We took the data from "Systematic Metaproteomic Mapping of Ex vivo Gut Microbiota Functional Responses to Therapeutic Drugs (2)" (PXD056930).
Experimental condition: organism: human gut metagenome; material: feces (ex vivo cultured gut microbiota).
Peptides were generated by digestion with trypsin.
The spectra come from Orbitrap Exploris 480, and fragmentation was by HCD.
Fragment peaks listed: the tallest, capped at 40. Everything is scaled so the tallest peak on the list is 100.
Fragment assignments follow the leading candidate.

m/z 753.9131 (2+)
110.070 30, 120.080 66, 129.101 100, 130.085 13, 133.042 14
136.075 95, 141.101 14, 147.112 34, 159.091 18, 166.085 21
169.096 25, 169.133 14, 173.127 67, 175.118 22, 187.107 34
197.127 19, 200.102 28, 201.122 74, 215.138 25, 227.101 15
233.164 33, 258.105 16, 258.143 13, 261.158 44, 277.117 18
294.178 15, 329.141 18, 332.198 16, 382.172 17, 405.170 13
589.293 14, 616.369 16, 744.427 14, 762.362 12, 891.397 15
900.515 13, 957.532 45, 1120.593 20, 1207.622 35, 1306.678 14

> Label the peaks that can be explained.
147.112 [y1] | 616.369 [y6] | 744.427 [y7] | 900.515 [y9] | 957.532 [y10] | 1120.593 [y11] | 1207.622 [y12] | 1306.678 [y13] | 201.122 [b2] | 129.101 [y1-H2O] | 130.085 [y1-NH3] | 258.143 [y2-H2O] | 589.293 [b6-H2O] | 173.127 [a2] | 169.096 [internal-VS-H2O] | 187.107 [internal-VS] | 136.075 [imm(Y)]

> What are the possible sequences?
SIVSYGGVQGGLLEK, probability 0.99

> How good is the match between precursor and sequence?
The error is +1.8 ppm relative to the theoretical m/z of 753.9118.